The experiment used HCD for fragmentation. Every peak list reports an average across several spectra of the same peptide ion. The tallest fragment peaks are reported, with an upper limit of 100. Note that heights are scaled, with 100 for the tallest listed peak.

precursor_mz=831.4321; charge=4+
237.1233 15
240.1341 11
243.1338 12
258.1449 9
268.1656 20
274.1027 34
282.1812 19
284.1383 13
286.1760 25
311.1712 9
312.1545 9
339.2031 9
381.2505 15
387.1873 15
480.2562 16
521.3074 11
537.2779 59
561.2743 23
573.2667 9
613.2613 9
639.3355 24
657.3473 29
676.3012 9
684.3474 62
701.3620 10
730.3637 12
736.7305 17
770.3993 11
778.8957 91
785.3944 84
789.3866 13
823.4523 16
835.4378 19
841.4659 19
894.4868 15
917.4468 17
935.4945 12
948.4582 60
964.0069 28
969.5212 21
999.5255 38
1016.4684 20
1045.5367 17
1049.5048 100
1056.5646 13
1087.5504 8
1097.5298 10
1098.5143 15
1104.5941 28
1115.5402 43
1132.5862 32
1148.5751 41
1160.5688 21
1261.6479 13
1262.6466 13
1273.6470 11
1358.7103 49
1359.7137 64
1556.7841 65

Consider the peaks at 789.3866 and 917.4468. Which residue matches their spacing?
Spacing 128.0602 -> glutamine (Q), residue mass 128.0586.

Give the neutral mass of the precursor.
From (m/z − 1.00728) × 4 we get 3321.699 Da.

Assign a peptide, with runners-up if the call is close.
SGELPVDNFGVPLAGSLIPWIDKQLDNGQSR - almost certain

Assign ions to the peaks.
int GSL-H2O at 240.1341 | int GSL at 258.1449 | b3 at 274.1027 | int PLA at 282.1812 | int PVD at 312.1545 | int PLAG at 339.2031 | int VPLA at 381.2505 | b4 at 387.1873 | y5 at 561.2743 | int PVDNF at 573.2667 | y6 at 676.3012 | y12++ at 730.3637 | y20+++ at 736.7305 | y13++ at 778.8957 | y7 at 789.3866 | y14++ at 835.4378 | y8 at 917.4468 | y16++ at 935.4945 | y17++ at 964.0069 | y18++ at 999.5255 | b10 at 1016.4684 | y9 at 1045.5367 | a11 at 1087.5504 | b11-H2O at 1097.5298 | b11-NH3 at 1098.5143 | y20++ at 1104.5941 | b11 at 1115.5402 | y10 at 1160.5688 | y11 at 1273.6470 | y13 at 1556.7841

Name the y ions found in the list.
y5, y6, y7, y8, y9, y10, y11, y12, y13, y14, y16, y17, y18 and y20.

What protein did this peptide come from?
Aspartate-semialdehyde dehydrogenase (asd, P0A9Q9), residues 210 to 240.